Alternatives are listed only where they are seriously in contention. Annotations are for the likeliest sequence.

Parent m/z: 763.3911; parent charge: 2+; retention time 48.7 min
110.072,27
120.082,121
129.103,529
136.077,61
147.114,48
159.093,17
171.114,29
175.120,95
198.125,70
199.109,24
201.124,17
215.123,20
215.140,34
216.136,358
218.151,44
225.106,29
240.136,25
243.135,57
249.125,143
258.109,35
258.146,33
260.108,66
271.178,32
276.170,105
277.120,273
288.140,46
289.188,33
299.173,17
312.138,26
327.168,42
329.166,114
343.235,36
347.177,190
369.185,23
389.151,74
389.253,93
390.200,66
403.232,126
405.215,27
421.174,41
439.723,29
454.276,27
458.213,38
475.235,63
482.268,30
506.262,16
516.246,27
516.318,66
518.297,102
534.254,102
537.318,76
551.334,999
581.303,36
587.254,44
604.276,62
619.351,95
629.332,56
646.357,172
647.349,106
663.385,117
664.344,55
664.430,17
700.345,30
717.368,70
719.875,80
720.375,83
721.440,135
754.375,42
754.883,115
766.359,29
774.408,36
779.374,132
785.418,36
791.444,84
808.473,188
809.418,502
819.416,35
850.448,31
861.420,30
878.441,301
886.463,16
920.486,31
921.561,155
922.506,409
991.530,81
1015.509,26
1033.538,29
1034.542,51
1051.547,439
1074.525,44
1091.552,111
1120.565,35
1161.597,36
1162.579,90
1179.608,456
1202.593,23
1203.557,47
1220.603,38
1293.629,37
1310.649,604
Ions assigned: 175.120 = y1 | 276.170 = y2 | 389.253 = y3 | 518.297 = y4 | 646.357 = y5 | 809.418 = y6 | 405.215 = y6 2+ | 922.506 = y7 | 1051.547 = y8 | 1179.608 = y9 | 1310.649 = y10 | 719.875 = y11 2+ | 216.136 = b2 | 347.177 = b3 | 475.235 = b4 | 604.276 = b5 | 717.368 = b6 | 629.332 = y5-NH3 | 1033.538 = y8-H2O | 1161.597 = y9-H2O | 1162.579 = y9-NH3 | 581.303 = y9-H2O 2+ | 1293.629 = y10-NH3 | 198.125 = b2-H2O | 199.109 = b2-NH3 | 329.166 = b3-H2O | 458.213 = b4-NH3 | 587.254 = b5-NH3 | 754.883 = precursor-NH3 2+ | 215.140 = internal LT | 243.135 = internal EI | 258.109 = internal QE | 260.108 = internal MQ | 389.151 = internal MQE | 421.174 = internal YQE | 136.077 = immonium Y | 720.375 = y11 2+ M+1
Peptide call: SKMQEIYQELTR 0.99
Formula: C65H108N18O22S; Calculated mass: 1524.7606 Da; Precursor error: +4.6 ppm; Matched intensity: 48%; Protein: CD209 antigen (CD209, Q9NNX6); Protein positions: 164-175; Measured neutral mass: 1524.768 Da

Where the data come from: The biological material was derived from Homo sapiens. Protease: trypsin. Fragmentation = HCD.